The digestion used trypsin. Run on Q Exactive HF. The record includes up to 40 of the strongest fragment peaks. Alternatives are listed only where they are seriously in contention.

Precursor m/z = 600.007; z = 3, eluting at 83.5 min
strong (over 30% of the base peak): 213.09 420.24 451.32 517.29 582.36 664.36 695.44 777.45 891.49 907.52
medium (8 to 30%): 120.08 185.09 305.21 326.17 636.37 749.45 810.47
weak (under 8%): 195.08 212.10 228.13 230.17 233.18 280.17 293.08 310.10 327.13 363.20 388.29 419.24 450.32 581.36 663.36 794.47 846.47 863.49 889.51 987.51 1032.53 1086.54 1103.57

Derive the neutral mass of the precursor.
1796.999 Da = 3 × (m/z − 1.00728).

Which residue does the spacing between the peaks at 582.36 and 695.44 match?
Observed 113.08, residue mass 113.08, matched to leucine or isoleucine (L/I).

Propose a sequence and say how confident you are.
[TMTpro]-DPFLNPDLMK[TMTpro], probability 0.99

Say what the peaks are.
imm. F: 120.08
internal-PD-CO: 185.09
internal-NP: 212.10
internal-PD: 213.09
internal-LN: 228.13
tag ion: 305.21
internal-PDL: 326.17
internal-NPD: 327.13
b1: 420.24
y1: 451.32
b2: 517.29
y2: 582.36
a3: 636.37
b3: 664.36
y3: 695.44
a4: 749.45
b4: 777.45
y4: 810.47
a5: 863.49
y5-H2O: 889.51
b5: 891.49
y5: 907.52
b7-NH3: 1086.54
b7: 1103.57

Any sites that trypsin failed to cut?
No, none.

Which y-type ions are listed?
y1, y2, y3, y4 and y5.